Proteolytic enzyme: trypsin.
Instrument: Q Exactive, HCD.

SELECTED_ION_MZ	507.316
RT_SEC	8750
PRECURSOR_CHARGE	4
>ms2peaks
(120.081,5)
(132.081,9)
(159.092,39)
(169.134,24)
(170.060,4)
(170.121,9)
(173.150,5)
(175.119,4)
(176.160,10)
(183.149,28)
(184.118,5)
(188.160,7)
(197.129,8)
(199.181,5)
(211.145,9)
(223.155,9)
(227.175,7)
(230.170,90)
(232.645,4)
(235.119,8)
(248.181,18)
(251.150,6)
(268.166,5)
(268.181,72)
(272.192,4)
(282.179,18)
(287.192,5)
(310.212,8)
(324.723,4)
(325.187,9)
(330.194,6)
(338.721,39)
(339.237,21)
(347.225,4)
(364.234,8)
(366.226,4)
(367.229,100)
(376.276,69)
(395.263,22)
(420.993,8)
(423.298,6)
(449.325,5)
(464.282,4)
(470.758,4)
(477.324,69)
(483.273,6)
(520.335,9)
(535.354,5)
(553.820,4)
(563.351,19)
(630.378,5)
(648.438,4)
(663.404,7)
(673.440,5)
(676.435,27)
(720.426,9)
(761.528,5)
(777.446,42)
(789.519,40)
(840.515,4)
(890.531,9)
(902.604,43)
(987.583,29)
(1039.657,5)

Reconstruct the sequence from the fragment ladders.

The precursor sits at m/z 507.316 with charge 4+, so the neutral mass is 2025.235 Da.

y ions read from the C-terminal end; the starting point is water plus a proton (19.018):
y1 376.276: +357.258 = K(+229.16)
y2 477.324: +101.048 = T
y3 663.404: +186.080 = W
y4 720.426: +57.022 = G
y5 777.446: +57.020 = G
y6 890.531: +113.085 = L/I
y7 987.583: +97.052 = P
From the last y ion up to MH+: 1038.66 = residues left unassigned

b ladder, read from the N-terminal end, beginning with a proton (1.007):
b1 367.229: +366.222 = H with the terminal +229.16
b2 464.282: +97.053 = P
b3 563.351: +99.069 = V
b4 676.435: +113.084 = L/I
b5 789.519: +113.084 = L/I
b6 902.604: +113.085 = L/I
b7 1039.657: +137.053 = H

Matched peptide: (+229.16)-HPVLLLHPLGGWTK(+229.16). Calculated mass: 2025.229 Da. Telling L from I takes more than these masses.

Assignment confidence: 99%
Ions assigned:
m/z 159.092: imm. W
m/z 169.134: internal-PV-CO
m/z 183.149: internal-PL-CO
m/z 184.118: b1++
m/z 197.129: internal-PV
m/z 199.181: internal-LL-CO
m/z 211.145: internal-PL
m/z 223.155: internal-LH-CO
m/z 227.175: internal-LL
m/z 230.170: tag ion
m/z 232.645: b2++
m/z 235.119: internal-HP
m/z 251.150: internal-LH
m/z 268.166: internal-PLG
m/z 282.179: b3++
m/z 310.212: internal-PVL
m/z 325.187: internal-PLGG
m/z 338.721: b4++
m/z 339.237: a1
m/z 347.225: b7+++
m/z 364.234: internal-LLH
m/z 367.229: b1
m/z 376.276: y1
m/z 395.263: b5++
m/z 423.298: internal-PVLL
m/z 464.282: b2
m/z 477.324: y2
m/z 520.335: b7++
m/z 535.354: a3
m/z 553.820: y8-H2O++
m/z 563.351: b3
m/z 648.438: a4
m/z 663.404: y3
m/z 673.440: internal-PVLLLH
m/z 676.435: b4
m/z 720.426: y4
m/z 761.528: a5
m/z 777.446: y5
m/z 789.519: b5
m/z 890.531: y6
m/z 902.604: b6
m/z 987.583: y7
m/z 1039.657: b7